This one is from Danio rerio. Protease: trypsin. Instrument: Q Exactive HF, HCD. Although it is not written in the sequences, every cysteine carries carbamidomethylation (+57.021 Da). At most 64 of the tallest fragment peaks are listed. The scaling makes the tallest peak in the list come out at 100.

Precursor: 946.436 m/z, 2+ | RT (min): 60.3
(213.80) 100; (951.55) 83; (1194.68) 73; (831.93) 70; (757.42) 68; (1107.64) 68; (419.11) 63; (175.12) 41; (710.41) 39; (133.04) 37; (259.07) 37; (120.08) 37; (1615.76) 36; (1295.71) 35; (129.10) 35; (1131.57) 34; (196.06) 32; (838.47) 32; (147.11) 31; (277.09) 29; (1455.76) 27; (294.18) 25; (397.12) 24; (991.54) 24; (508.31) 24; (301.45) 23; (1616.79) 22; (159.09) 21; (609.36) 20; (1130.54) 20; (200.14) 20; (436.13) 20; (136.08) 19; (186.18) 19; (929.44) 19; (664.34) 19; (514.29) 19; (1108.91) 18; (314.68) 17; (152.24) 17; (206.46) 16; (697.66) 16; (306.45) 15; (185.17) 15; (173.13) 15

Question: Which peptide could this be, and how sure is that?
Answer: EM(+15.99)CCTSGVLQTTTLFK - 0.99

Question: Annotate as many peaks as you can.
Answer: y1 +K 147.11; y2 +F 294.18; y4 +TL 508.31; y5 +T 609.36; y6 +T 710.41; y7 +Q 838.47; y8 +L 951.55; y10 +GV 1107.64; y11 +S 1194.68; y12 +T 1295.71; y13 +C 1455.76; y14 +C 1615.76; b2 +EM(+15.99) 277.09; y1-H2O 129.10; b2-H2O 259.07; b3-H2O 419.11; imm F 120.08; imm C(cam) 133.04

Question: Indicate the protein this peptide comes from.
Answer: Aspartyl aminopeptidase (dnpep, F1QRP8), residues 443 to 458.

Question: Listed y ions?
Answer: y1, y2, y4, y5, y6, y7, y8, y10, y11, y12, y13 and y14.